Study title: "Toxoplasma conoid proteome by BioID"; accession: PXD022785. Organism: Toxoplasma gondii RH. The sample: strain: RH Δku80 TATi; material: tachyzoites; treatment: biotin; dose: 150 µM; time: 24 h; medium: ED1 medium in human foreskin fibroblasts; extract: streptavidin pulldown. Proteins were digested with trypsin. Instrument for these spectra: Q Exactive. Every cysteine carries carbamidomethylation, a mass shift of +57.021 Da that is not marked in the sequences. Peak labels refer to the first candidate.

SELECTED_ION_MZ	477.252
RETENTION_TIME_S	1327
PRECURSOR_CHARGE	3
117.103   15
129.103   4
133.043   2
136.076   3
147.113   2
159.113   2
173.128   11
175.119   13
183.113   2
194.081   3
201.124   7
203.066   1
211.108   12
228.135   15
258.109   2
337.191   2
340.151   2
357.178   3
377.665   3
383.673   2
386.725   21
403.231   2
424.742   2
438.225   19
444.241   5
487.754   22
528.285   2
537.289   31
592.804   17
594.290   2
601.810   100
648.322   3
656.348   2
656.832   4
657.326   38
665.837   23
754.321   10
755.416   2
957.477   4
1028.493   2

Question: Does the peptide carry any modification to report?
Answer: No, none.

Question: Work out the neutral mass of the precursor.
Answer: 1428.734 Da, the result of (m/z minus 1.00728) times 3.

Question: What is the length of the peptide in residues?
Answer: The peptide has 12 residues.

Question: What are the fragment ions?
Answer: 175.119 (y1), 203.066 (SD internal), 211.108 (b2-NH3), 228.135 (b2), 258.109 (QE internal), 337.191 (y5²⁺), 340.151 (b3-NH3), 357.178 (b3), 386.725 (y6²⁺), 403.231 (y3), 444.241 (y7²⁺), 487.754 (y8²⁺), 528.285 (y9-H2O²⁺), 537.289 (y9²⁺), 592.804 (y10-H2O²⁺), 601.810 (y10²⁺), 656.348 (y5-NH3), 656.832 (y11-H2O²⁺), 657.326 (y11-NH3²⁺), 665.837 (y11²⁺), 755.416 (y6-NH3), 957.477 (y8-NH3)

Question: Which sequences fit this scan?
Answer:
1. VQEVSDVNRVER (near certain, 99%)

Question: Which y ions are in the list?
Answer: y1, y3, y5, y6, y7, y8, y9, y10 and y11.

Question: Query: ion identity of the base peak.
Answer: m/z 601.810: y10²⁺, the last 10 residues (EVSDVNRVER), charge 2+.